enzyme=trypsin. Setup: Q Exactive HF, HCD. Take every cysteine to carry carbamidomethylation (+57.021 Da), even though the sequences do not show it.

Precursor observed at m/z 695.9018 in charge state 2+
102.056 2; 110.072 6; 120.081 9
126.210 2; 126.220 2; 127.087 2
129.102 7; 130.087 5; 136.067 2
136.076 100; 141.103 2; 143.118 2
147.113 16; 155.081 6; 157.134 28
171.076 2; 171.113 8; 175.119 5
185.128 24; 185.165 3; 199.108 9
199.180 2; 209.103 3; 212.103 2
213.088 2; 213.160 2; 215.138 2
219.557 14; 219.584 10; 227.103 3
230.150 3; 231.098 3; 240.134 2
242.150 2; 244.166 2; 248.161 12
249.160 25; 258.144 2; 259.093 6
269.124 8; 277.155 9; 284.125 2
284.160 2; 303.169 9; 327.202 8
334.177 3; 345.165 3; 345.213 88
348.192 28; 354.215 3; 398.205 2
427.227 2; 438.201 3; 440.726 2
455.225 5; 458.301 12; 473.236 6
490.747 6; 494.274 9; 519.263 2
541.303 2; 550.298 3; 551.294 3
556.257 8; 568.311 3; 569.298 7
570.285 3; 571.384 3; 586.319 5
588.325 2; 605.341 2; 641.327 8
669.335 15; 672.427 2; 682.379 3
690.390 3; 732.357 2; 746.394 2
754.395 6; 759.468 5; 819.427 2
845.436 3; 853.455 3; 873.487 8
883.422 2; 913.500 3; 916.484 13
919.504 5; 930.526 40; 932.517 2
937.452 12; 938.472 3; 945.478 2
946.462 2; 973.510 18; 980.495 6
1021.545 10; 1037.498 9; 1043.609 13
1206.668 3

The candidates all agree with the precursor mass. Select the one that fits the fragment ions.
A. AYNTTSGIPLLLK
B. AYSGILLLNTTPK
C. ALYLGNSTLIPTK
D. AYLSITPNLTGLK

Answer C: ALYLGNSTLIPTK. Ion matches (b and y): 1 for A, 4 for B, 12 for C and 4 for D.

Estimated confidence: firm
Matched peaks:
129.102,y(1)-H2O
130.087,y(1)-NH3
136.076,imm(Y)
143.118,int. LG-CO
147.113,y(1)
157.134,a(2)
171.113,int. LG
185.128,b(2)
199.108,int. PT
215.138,int. TL
230.150,y(2)-H2O
248.161,y(2)
249.160,int. LY-CO
277.155,int. LY
327.202,y(3)-H2O
334.177,int. YLG
345.213,y(3)
348.192,b(3)
458.301,y(4)
571.384,y(5)
672.427,y(6)
759.468,y(7)
913.500,y(9)-NH3
916.484,b(9)-NH3
930.526,y(9)
1043.609,y(10)
1206.668,y(11)